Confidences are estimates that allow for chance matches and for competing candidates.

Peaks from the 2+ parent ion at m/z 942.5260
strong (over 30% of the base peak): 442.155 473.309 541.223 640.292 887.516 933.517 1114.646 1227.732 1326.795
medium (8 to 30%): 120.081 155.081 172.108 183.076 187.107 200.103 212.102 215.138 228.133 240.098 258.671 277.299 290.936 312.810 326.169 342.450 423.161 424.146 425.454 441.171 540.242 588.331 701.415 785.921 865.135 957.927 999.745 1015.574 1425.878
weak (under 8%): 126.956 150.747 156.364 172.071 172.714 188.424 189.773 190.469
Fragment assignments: {"473.309": "y4", "588.331": "y5 +D", "701.415": "y6 +I", "887.516": "y8 +SV", "1015.574": "y9 +Q", "1114.646": "y10 +V", "1227.732": "y11 +I", "1326.795": "y12 +V", "1425.878": "y13 +V", "200.103": "b2 +QA", "183.076": "b2-NH3", "240.098": "b3-NH3", "441.171": "b5-H2O", "442.155": "b5-NH3", "540.242": "b6-H2O", "541.223": "b6-NH3", "640.292": "b7-NH3", "172.108": "a2", "933.517": "prec-H2O++", "187.107": "int(SV)", "228.133": "int(VQ)"}
Proposed sequence: QAGSDVVIVQSVIDNLVK
Match probability: 0.99
PTMs: none; Error: +0.6 ppm; Intensity explained: 75%; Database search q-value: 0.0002; Neutral mass: 1883.037 Da; Order not fixed by the main ion series: Q1-A2, G3-D5, S11-V12, N15-K18

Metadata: organism=Candidatus Thiodictyon syntrophicum str. Cad16. Sample details: strain: Cad16T; genome: GCA_002813775.1; material: cells from in situ dialysis bag culture; medium: autotrophic Pfennig's medium II; setting: Lake Cadagno chemocline, in situ. The proteins underwent trypsin digestion. Note that the data were acquired on Q Exactive with HCD fragmentation.